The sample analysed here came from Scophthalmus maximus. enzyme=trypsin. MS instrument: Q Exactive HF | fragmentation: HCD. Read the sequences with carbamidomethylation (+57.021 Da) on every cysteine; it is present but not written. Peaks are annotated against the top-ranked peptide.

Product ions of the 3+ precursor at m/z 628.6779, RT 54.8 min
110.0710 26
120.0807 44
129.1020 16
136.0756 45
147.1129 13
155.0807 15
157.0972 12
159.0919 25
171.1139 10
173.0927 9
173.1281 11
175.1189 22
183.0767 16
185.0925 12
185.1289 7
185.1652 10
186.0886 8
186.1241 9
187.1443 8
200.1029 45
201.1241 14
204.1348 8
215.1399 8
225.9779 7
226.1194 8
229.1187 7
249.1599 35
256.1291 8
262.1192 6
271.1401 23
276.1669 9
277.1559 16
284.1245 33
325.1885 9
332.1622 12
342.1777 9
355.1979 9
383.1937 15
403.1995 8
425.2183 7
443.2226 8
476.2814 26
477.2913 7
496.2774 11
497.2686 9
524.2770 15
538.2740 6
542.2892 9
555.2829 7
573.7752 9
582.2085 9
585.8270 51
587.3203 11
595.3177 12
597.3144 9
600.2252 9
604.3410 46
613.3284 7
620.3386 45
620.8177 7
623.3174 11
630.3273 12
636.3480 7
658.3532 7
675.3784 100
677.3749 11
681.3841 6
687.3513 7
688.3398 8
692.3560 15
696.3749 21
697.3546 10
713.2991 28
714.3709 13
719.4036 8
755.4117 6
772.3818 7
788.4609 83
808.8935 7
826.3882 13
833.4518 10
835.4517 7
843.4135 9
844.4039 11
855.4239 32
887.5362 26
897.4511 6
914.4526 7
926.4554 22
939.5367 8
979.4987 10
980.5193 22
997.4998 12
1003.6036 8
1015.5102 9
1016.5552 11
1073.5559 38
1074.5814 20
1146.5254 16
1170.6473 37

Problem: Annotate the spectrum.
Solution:
675.3784 → y6
788.4609 → y7
585.8270 → y11(2+)
604.3410 → y5
200.1029 → b2
1170.6473 → y11
284.1245 → int(PGE)
476.2814 → y4
887.5362 → y8
271.1401 → b3
175.1189 → y1
696.3749 → b8-18
183.0767 → b2-17
155.0807 → int(PG)
383.1937 → int(PGEV)
524.2770 → b6-18
201.1241 → int(TV)
714.3709 → b8
997.4998 → b11
595.3177 → b7-18
496.2774 → int(PGEVL)
587.3203 → y5-17
173.1281 → int(TV-28)
171.1139 → int(VA)
697.3546 → b8-17
173.0927 → int(AT)
186.1241 → y3-18(2+)
542.2892 → b6
276.1669 → y2
342.1777 → b4
443.2226 → b5
215.1399 → int(LT)
187.1443 → int(LT-28)
256.1291 → int(TPG)
613.3284 → b7
658.3532 → y6-17
636.3480 → y12(2+)
425.2183 → b5-18
185.1289 → int(LA)
229.1187 → int(EV)

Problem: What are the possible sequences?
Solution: AQAATVATPGEVLAQSLTR
Estimated confidence: 0.99

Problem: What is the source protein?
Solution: Putative plexin-B2-like (SMAX5B_019274, A0A2U9B3F2), residues 292 to 310 (not unique: other genes encoding it, 3).

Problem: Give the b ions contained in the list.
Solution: b2, b3, b4, b5, b6, b7, b8 and b11.

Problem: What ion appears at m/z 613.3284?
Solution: The signal at m/z 613.3284 corresponds to b7, namely the first 7 residues (AQAATVA), charge 1+.